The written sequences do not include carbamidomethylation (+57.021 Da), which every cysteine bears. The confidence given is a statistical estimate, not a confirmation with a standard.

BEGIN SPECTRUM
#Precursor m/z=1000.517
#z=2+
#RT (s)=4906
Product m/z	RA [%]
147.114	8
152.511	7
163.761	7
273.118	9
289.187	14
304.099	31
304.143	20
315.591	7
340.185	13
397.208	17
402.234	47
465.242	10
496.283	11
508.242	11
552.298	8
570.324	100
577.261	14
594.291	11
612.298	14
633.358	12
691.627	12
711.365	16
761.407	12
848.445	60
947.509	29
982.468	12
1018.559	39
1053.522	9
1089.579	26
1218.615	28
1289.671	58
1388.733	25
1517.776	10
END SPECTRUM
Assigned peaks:
| m/z | ion |
|---|---|
| 848.445 | y9 |
| 1289.671 | y14 |
| 1018.559 | y11 |
| 947.509 | y10 |
| 1218.615 | y13 |
| 1089.579 | y12 |
| 1388.733 | y15 |
| 397.208 | internal GPLE |
| 711.365 | b7 |
| 612.298 | b6 |
| 289.187 | y3 |
| 340.185 | internal PLE |
| 982.468 | b10 |
| 633.358 | y7 |
| 761.407 | y8 |
| 594.291 | b6-H2O |
| 1517.776 | y16 |
| 465.242 | b5-H2O |
| 1053.522 | b11 |
| 273.118 | b3 |
| 147.114 | y1 |
Top hit: SQGPLEVAEAAVSQSSGLAAK
Assignment confidence: very strong
Share of listed intensity explained: 61%
Cleavages seen: 13 of 20
Protein: Core histone macro-H2A (MACROH2A2, Q1LZ92)
Residues: 251-271
Species: Bos taurus
Order not shown by the fragments: S1-G3, P4-L5, S15-L18

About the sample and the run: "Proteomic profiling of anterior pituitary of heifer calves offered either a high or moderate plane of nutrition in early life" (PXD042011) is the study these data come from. Organism of origin: Bos taurus. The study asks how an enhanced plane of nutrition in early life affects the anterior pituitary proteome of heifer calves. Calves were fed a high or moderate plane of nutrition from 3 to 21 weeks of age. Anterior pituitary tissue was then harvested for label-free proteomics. Sample conditions: material: anterior pituitary; treatment: high plane of nutrition; time: 21 weeks of age. Digest: trypsin. Setup: Q Exactive HF, HCD.